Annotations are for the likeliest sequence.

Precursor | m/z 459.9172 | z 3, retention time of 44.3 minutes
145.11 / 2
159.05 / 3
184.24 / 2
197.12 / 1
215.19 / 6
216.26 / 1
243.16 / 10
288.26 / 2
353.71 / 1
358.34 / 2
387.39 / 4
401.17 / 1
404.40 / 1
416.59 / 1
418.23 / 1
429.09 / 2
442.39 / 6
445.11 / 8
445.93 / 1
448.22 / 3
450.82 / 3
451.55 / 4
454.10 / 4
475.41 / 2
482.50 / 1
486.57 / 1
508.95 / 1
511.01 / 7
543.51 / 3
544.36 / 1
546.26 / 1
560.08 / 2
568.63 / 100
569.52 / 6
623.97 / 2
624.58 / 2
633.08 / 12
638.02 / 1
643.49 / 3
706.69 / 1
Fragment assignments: [(387.39, "y3 +VLR"), (543.51, "y5 +GV"), (475.41, "y8++ +DKY"), (511.01, "y9++ +A"), (568.63, "y10++ +D"), (633.08, "y11++ +E"), (243.16, "b2 +LE"), (358.34, "b3 +D"), (623.97, "y11-H2O++"), (454.10, "precursor-H2O+++")]
Putative peptide: LEDADKYGVVLR, 99%
Modified residues: none; Calculated mass: 1376.7300 Da; Intensity explained: 67%; Cleavages seen: 6 of 11; Taxon: Butyrivibrio fibrisolvens; Measured neutral mass: 1376.730 Da; Residues whose order the peaks leave open: D5-Y7, G8-V9, V10-R12

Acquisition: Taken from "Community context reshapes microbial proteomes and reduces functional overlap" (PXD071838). Seven gut bacterial species were grown in YCFA medium with wheat straw fiber or fructose as single cultures, pairwise cultures and four-member consortia to test how community partners reshape each species' proteome. Cell pellets and culture supernatants were profiled by GeLC-MS/MS or fractionated shotgun proteomics. The peptides come from proteins digested with trypsin. For these spectra the fragmentation method was CID. The fragment scans are low resolution (about ±0.5 m/z).